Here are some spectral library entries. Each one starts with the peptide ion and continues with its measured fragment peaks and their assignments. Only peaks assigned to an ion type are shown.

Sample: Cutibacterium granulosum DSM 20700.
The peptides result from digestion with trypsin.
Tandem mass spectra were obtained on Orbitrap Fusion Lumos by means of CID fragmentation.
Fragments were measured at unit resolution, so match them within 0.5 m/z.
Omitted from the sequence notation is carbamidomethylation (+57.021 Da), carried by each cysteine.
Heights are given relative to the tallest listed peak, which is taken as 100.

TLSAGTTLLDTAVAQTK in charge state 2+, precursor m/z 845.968
376.19 22 y3+
447.30 74 y4+
546.44 23 y5+
631.48 24 y12++
718.54 28 y7+
719.43 17 y7+ iso1
727.40 63 b8-H2O+
728.49 15 b8-H2O+ iso1
738.99 27 y15++
745.37 40 b8+
833.49 78 y8+
834.50 51 y8+ iso1
837.17 100 precursor-H2O++
858.56 13 b9+
946.60 95 y9+
947.61 64 y9+ iso1
1059.67 34 y10+
1060.59 28 y10+ iso1
1160.74 24 y11+
1161.64 19 y11+ iso1
1226.73 23 b13-H2O+
1227.79 22 b13-H2O+ iso1
1261.79 20 y12+
1443.92 18 b15+
Estimated confidence: 99%

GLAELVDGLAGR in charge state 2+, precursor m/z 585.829
232.12 33 y2+
242.16 4 b3+
303.16 50 y3+
343.20 5 a4+
353.17 4 b4-H2O+
371.17 14 b4+
416.32 15 y4+
456.30 12 a5+ or y5-NH3+
473.29 100 y5+
474.26 17 y5+ iso1
484.29 48 b5+
485.25 8 b5+ iso1
500.93 19 y10++
555.38 19 a6+
565.38 19 b6-H2O+
571.24 8 y6-NH3+
576.92 19 precursor-H2O++
588.34 9 y6+
680.41 5 b7-H2O+
687.43 85 y7+
688.41 31 y7+ iso1
698.47 49 b7+
755.56 8 b8+
800.51 41 y8+
801.51 13 y8+ iso1
850.48 5 b9-H2O+
868.53 40 b9+
869.47 13 b9+ iso1
921.52 5 b10-H2O+
929.55 15 y9+
930.57 4 y9+ iso1
939.57 35 b10+
940.60 15 b10+ iso1
1000.61 10 y10+
Estimated confidence: 99%

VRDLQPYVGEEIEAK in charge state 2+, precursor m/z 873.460
347.24 10 y3+
354.17 9 b3-NH3+
371.23 12 b3+
460.49 9 y4+
589.32 8 y5+
612.39 100 b5+
613.34 22 b5+ iso1
688.52 8 y12++
775.47 45 y7+
844.54 12 a7+
855.42 35 b7-NH3+
856.38 13 b7-NH3+ iso1
943.65 15 a8+
971.60 56 b8+
972.59 24 b8+ iso1
1028.70 16 b9+
1134.67 58 y10+
1135.63 17 y10+ iso1
1157.63 21 b10+
1158.69 16 b10+ iso1
1286.80 28 b11+
1287.71 10 b11+ iso1
1375.76 10 y12+
1399.86 24 b12+
1400.89 15 b12+ iso1
1490.86 8 y13+
1528.85 61 b13+
1529.92 28 b13+ iso1
1599.92 29 b14+
1600.89 8 b14+ iso1
Estimated confidence: 99%